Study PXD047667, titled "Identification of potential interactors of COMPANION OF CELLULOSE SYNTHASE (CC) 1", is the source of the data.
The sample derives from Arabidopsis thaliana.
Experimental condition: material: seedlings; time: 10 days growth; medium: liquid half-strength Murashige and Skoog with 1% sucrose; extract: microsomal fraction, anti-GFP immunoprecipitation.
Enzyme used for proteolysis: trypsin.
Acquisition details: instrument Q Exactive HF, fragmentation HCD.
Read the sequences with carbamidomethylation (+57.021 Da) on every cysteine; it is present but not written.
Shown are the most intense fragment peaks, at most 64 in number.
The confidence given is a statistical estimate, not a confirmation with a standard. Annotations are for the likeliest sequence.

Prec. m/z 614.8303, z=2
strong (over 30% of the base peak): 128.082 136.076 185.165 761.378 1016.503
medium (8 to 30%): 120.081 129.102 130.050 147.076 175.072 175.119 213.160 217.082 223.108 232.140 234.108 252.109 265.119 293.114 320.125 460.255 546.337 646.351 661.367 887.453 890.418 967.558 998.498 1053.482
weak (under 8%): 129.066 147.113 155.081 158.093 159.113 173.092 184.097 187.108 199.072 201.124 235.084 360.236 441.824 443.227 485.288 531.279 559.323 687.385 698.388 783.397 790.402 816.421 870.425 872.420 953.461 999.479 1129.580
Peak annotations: 129.066: y1-H2O; 130.050: y1-NH3; 147.076: y1; 185.165: a2; 213.160: b2; 217.082: y2-NH3; 234.108: y2; 531.279: y5; 687.385: y6; 698.388: b6; 816.421: y7; 870.425: y8-NH3; 887.453: y8; 998.498: y9-H2O; 999.479: y9-NH3; 1016.503: y9; 1129.580: y10
Hits:
* VLEAERPSISQ | confident
Chemical formula: C52H89N15O19
Monoisotopic mass: 1227.6459 Da
Matched intensity: 37%
Bonds covered: 8 of 10
Neutral mass: 1227.646 Da